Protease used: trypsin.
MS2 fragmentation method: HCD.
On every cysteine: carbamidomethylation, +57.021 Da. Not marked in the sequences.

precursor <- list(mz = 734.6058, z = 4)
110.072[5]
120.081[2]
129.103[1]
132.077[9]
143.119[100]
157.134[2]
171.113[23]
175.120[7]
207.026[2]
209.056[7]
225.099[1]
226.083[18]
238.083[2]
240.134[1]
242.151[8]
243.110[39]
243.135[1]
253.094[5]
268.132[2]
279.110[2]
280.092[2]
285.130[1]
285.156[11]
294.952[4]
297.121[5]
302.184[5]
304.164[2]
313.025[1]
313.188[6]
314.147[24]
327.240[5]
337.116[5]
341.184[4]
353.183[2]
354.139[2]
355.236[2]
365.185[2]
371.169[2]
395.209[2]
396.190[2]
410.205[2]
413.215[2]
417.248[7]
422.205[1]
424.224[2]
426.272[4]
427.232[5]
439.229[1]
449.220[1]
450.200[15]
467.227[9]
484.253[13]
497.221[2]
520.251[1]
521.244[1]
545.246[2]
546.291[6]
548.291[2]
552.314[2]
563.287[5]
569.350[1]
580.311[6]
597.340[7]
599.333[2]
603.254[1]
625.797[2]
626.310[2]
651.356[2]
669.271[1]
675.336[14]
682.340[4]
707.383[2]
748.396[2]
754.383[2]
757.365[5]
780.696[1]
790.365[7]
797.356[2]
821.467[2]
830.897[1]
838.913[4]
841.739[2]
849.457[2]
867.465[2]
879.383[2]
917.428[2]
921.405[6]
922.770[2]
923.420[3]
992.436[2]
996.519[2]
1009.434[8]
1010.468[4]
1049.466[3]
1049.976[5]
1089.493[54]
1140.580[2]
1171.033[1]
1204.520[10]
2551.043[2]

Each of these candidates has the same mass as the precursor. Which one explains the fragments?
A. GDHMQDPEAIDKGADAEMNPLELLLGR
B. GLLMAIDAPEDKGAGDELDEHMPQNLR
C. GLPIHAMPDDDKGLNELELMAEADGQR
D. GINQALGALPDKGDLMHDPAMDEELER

GINQALGALPDKGDLMHDPAMDEELER, option D.

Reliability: almost certain
Explained peaks: {"H immonium": 110.072, "a2": 143.119, "b2": 171.113, "y1": 175.120, "internal HD-CO": 225.099, "internal ALG": 242.151, "internal NQ": 243.110, "internal EL": 243.135, "internal HD": 253.094, "b3-NH3": 268.132, "b3": 285.156, "y2": 304.164, "internal QAL": 313.188, "internal NQA": 314.147, "internal PDK": 341.184, "internal LGAL": 355.236, "b4-H2O": 395.209, "b4-NH3": 396.190, "b4": 413.215, "y3": 417.248, "internal INQA": 427.232, "b5-NH3": 467.227, "b5": 484.253, "internal DLMH": 497.221, "y9++": 545.246, "y4": 546.291, "b6-NH3": 580.311, "b6": 597.340, "y5": 675.336, "b8-H2O": 707.383, "y6": 790.365, "b9-NH3": 821.467, "y23+++": 841.739, "y15++": 879.383, "y7": 921.405, "y8": 992.436, "y18++": 1049.466, "y18++ 13C": 1049.976, "y9": 1089.493, "y10": 1204.520}